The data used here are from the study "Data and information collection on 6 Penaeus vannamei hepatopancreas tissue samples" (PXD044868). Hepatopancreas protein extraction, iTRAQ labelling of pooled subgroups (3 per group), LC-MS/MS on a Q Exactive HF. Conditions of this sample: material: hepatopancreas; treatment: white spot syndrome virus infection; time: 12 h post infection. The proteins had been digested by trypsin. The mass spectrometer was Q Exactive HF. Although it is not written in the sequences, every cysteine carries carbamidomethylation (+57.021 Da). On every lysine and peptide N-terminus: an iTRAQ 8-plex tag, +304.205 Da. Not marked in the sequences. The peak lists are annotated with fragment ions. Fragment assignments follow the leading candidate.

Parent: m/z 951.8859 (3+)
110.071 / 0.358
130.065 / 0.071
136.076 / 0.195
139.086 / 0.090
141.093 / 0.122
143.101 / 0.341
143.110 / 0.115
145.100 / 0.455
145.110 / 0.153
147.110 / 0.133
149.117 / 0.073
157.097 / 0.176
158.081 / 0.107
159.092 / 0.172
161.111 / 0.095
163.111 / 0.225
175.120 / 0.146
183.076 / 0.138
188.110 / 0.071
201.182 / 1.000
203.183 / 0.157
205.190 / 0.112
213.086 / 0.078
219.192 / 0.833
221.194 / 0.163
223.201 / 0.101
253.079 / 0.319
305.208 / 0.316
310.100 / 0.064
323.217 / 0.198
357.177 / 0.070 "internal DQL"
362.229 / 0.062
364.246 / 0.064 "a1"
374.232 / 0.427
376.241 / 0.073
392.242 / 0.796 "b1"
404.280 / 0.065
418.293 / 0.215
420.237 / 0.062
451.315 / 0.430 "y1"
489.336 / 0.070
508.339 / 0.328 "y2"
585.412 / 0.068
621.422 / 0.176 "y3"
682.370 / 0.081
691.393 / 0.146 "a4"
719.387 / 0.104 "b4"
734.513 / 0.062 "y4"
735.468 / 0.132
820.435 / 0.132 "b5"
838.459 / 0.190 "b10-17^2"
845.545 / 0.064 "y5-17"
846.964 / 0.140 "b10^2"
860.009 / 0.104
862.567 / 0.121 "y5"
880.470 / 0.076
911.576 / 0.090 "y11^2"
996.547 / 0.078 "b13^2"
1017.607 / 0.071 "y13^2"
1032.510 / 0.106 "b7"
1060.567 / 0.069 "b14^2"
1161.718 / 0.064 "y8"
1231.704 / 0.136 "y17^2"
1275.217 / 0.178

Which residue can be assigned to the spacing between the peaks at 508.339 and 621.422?
Delta = 113.083; match: leucine or isoleucine (L/I) (residue mass 113.084).

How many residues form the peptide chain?
18 residues long.

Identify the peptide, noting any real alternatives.
1) SPTETPDLKDIADQLLGK | 0.99

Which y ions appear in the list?
y1, y2, y3, y4, y5, y8, y11, y13 and y17.

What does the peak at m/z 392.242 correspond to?
The ion observed at m/z 392.242 is b1. It represents the first residue (S), charge 1+.

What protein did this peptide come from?
5'-3' exoribonuclease 1 (C7M84_023778, A0A3R7MJ20), residues 708 to 725.

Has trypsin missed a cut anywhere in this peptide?
1, namely after K9.